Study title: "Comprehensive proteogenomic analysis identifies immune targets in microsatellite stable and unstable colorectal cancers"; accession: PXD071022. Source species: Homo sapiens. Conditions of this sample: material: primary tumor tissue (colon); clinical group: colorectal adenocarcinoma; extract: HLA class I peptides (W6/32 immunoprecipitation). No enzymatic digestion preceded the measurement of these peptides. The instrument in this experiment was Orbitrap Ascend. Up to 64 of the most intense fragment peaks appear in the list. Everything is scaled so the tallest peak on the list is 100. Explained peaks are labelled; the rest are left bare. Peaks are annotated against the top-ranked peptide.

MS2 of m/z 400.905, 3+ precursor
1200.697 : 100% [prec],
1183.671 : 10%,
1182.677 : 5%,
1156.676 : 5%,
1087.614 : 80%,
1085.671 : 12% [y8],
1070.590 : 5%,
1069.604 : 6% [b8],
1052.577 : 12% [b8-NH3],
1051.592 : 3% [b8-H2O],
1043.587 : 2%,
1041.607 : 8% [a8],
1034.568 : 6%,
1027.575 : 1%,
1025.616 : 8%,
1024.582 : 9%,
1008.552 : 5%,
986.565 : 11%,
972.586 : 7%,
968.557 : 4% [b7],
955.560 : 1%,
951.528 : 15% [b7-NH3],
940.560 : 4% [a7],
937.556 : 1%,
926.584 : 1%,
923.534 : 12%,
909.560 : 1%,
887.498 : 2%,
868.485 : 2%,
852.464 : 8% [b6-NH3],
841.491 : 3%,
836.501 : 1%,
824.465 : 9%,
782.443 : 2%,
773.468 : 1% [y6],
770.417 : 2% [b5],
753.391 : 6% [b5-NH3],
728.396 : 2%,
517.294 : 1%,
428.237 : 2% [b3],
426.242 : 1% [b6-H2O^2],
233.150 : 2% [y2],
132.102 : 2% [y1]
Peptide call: DRRWRVVTL, probability 99%
Modifications: none | Chemical formula: C53H89N19O13 | Calculated monoisotopic mass: 1199.6887 Da | Matched intensity: 50% | Cleavages seen: 5 of 8 | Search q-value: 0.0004 | Neutral mass: 1199.693 Da